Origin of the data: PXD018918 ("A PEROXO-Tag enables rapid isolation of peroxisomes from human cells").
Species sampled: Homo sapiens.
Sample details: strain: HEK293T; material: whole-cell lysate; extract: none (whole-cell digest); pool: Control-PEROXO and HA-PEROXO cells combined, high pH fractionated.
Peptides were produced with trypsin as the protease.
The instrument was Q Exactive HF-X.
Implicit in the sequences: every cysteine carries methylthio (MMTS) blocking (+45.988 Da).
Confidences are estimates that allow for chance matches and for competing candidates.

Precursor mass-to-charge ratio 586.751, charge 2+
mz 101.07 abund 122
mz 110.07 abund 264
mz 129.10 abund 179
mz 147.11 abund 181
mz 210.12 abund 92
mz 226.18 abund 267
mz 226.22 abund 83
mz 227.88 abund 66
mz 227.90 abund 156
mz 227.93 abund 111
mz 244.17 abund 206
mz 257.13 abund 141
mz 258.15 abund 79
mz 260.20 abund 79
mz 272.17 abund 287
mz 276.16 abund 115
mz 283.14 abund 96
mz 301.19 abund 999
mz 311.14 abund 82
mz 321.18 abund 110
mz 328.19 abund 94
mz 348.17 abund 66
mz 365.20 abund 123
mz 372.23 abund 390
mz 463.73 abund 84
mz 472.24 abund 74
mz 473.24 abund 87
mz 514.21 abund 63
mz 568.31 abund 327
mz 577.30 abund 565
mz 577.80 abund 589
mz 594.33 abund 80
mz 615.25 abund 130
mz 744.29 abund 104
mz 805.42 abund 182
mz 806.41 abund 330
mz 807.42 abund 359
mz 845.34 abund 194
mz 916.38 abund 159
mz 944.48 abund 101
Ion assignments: 101.07 a2; 110.07 immonium H; 257.13 b3; 272.17 y2; 311.14 b4-NH3; 514.21 y9-NH3^2; 615.25 y5; 744.29 y6; 845.34 y7; 916.38 y8
Proposed sequence: AGQATEGHCPR 99%
Formula: C45H73N17O16S2
Calculated mass: 1171.4863 Da
Matched intensity: 20%
Bond coverage: 5 of 10
Measured neutral mass: 1171.487 Da
Residues whose order the peaks leave open: A1-Q3, G7-C9, P10-R11